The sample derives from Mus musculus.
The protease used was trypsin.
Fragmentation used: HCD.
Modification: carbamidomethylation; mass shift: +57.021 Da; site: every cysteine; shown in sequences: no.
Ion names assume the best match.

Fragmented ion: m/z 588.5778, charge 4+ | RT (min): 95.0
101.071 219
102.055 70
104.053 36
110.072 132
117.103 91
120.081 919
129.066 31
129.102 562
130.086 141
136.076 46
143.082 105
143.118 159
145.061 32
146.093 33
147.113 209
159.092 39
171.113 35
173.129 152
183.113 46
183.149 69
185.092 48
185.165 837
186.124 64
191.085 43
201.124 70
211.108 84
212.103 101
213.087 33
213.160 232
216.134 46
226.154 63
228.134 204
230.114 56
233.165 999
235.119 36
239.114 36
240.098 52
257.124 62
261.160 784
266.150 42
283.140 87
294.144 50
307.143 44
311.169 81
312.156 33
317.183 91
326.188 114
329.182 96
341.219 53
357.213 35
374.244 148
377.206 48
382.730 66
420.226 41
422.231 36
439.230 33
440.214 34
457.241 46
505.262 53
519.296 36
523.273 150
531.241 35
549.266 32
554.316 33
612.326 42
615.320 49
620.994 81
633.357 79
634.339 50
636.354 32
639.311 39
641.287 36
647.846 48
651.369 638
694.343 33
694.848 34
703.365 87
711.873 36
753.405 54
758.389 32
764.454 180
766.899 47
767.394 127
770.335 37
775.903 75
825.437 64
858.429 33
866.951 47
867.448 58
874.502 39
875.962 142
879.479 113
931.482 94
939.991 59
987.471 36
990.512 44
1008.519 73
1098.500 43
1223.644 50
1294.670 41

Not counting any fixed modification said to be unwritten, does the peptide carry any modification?
No reportable modification.

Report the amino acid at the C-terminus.
Lysine (K)

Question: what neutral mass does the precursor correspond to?
Mass (neutral) 2350.282 Da, computed as (m/z − 1.00728) × 4.

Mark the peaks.
immonium Q at 101.071 | immonium E at 102.055 | immonium H at 110.072 | immonium F at 120.081 | y(1)-H2O at 129.102 | y(1)-NH3 at 130.086 | y(1) at 147.113 | int(TV-CO) at 173.129 | int(TV-H2O) at 183.113 | int(LV-CO) at 185.165 | int(TV) at 201.124 | int(QT-H2O) at 212.103 | int(LV) at 213.160 | int(SK) at 216.134 | int(VQ) at 228.134 | int(QT) at 230.114 | a(2) at 233.165 | int(QQ) at 257.124 | b(2) at 261.160 | int(VQT-H2O) at 311.169 | y(6)^2+ at 326.188 | int(VQT) at 329.182 | int(LVQ) at 341.219 | b(3) at 374.244 | y(7)^2+ at 382.730 | int(QTVQ) at 457.241 | int(PGRGH) at 505.262 | y(5) at 554.316 | y(11)^2+ at 612.326 | y(6)-NH3 at 634.339 | y(12)^2+ at 647.846 | y(6) at 651.369 | y(13)-NH3^2+ at 703.365 | y(13)^2+ at 711.873 | y(7) at 764.454 | y(14)-H2O^2+ at 766.899 | y(14)-NH3^2+ at 767.394 | y(14)^2+ at 775.903 | y(15)^2+ at 825.437 | y(16)-H2O^2+ at 866.951 | y(16)-NH3^2+ at 867.448 | y(16)^2+ at 875.962 | y(8) at 879.479 | y(17)-NH3^2+ at 931.482 | y(17)^2+ at 939.991 | y(9)-H2O at 990.512 | y(9) at 1008.519 | y(11) at 1223.644

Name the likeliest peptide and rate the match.
LFLVQTVQQASKEDIPGRGHK
P(correct): 99%

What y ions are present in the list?
y1, y5, y6, y7, y8, y9, y11, y12, y13, y14, y15, y16 and y17.

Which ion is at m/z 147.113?
The peak at m/z 147.113 is assigned to y(1), which represents the last residue (K), charge 1+.

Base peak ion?
That peak, m/z 233.165, is a(2): the first 2 residues (LF), charge 1+, minus CO.